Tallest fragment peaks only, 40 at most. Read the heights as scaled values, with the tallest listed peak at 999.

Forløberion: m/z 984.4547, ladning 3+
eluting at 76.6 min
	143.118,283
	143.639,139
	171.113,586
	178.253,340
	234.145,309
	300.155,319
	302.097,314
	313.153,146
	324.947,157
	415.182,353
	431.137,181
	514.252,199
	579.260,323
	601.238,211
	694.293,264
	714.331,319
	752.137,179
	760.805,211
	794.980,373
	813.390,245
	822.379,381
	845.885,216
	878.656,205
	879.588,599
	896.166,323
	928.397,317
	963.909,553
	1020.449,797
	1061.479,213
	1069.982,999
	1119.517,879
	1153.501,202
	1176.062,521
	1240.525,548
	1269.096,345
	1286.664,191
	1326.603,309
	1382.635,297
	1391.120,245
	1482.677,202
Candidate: VAEDGELVVLAEEDNKSSEDKDTDESK
Reliability: near certain
Mods: none
Formula: C120H195N31O55
Monoisotopic mass: 2950.3415 Da
Share of listed intensity explained: 75%
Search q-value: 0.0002
Precursor neutral mass: 2950.342 Da
Peak identities: 234.145 is y(2) | 579.260 is y(5) | 694.293 is y(6) | 822.379 is y(7) | 1153.501 is y(10) | 1240.525 is y(11) | 1482.677 is y(13) | 928.397 is y(16)++ | 963.909 is y(17)++ | 1020.449 is y(18)++ | 1069.982 is y(19)++ | 1119.517 is y(20)++ | 1176.062 is y(21)++ | 1269.096 is y(23)++ | 1326.603 is y(24)++ | 1391.120 is y(25)++ | 171.113 is b(2) | 300.155 is b(3) | 415.182 is b(4) | 601.238 is b(6) | 714.331 is b(7) | 813.390 is b(8) | 1061.479 is y(19)-NH3++ | 1382.635 is y(25)-NH3++ | 143.118 is a(2) | 302.097 is internal EDG

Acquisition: The sample: organism: Saccharomyces cerevisiae. The protein sample was treated with trypsin for digestion. Fragmentation mode: HCD.